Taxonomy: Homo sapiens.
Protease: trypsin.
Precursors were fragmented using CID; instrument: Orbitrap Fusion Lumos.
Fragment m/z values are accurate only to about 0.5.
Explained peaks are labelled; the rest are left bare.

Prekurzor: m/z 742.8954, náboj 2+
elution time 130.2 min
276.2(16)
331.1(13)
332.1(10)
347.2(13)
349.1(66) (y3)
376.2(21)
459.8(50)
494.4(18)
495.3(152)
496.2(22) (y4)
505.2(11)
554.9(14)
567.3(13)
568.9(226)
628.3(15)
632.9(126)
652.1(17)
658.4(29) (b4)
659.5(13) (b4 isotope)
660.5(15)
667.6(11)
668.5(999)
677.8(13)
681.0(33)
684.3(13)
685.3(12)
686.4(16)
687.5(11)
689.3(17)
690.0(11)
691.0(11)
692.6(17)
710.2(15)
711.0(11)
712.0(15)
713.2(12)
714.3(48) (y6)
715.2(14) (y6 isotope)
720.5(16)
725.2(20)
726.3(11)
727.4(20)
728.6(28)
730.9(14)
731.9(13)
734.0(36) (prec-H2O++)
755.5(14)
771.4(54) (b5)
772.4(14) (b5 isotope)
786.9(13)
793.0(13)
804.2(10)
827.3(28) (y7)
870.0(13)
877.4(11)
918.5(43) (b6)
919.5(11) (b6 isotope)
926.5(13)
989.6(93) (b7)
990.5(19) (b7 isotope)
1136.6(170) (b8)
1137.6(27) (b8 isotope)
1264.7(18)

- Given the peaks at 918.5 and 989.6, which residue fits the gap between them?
  Between the peaks lies a gap of 71.1, matching alanine (A), for which the residue mass is 71.0.

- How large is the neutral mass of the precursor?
  1483.776 Da, calculated as (m/z − 1.00728) × 2.

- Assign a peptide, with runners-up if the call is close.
  (+229.16)-ITDVIM(+15.99)AFQAM
Conf.: secure, 99%